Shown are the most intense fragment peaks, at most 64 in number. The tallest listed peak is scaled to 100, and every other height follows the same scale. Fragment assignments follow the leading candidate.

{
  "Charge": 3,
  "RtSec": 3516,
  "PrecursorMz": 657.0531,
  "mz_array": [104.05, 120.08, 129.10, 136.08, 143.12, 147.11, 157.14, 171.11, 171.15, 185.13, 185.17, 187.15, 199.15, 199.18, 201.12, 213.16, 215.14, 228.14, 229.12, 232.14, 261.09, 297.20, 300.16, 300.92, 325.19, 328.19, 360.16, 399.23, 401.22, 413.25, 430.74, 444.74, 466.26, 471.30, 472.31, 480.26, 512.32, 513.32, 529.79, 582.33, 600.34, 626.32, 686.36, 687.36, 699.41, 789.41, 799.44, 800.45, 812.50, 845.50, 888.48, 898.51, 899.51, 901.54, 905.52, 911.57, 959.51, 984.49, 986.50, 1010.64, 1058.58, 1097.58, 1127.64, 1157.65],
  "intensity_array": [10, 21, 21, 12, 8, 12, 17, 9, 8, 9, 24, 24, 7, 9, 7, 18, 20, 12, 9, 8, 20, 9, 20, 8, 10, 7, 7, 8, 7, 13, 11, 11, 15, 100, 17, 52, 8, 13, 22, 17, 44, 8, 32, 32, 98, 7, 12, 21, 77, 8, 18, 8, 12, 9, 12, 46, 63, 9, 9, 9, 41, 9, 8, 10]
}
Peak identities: [(147.11, "y1 +K"), (471.30, "y5"), (600.34, "y6 +E"), (699.41, "y7 +V"), (812.50, "y8 +L"), (911.57, "y9 +V"), (1010.64, "y10 +V"), (261.09, "b2 +ME"), (360.16, "b3 +V"), (789.41, "b7"), (888.48, "b8 +V"), (444.74, "b8^2"), (959.51, "b9 +A"), (480.26, "b9^2"), (1058.58, "b10 +V"), (529.79, "b10^2"), (1157.65, "b11 +V"), (129.10, "y1-H2O"), (582.33, "y6-H2O"), (143.12, "int. VA-CO"), (171.11, "int. VA"), (171.15, "int. VV-CO"), (185.17, "int. VL-CO"), (199.15, "int. VV"), (201.12, "int. EV-CO"), (213.16, "int. VL"), (228.14, "int. GVA"), (229.12, "int. EV"), (325.19, "int. PGGI"), (401.22, "int. PFGV"), (104.05, "imm. M"), (120.08, "imm. F")]
Best match: MEVKPFGVAVVLVEPGGIK, 0.99
Molecular formula: C92H153N21O24S; Monoisotopic mass: 1968.1118 Da; Precursor mass error: +13.0 ppm; Matched intensity: 67%; Bond coverage: 11 of 18; Observed mass: 1968.137 Da; Order taken from the database: M1-E2, K4-G7, P15-I18

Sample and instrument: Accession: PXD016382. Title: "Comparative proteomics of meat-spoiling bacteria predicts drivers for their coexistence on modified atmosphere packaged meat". The sample: material: bacterial cells; medium: meat simulation medium; time: exponential growth phase. The proteins underwent trypsin digestion. Instrument: Q Exactive HF-X (fragmentation by HCD).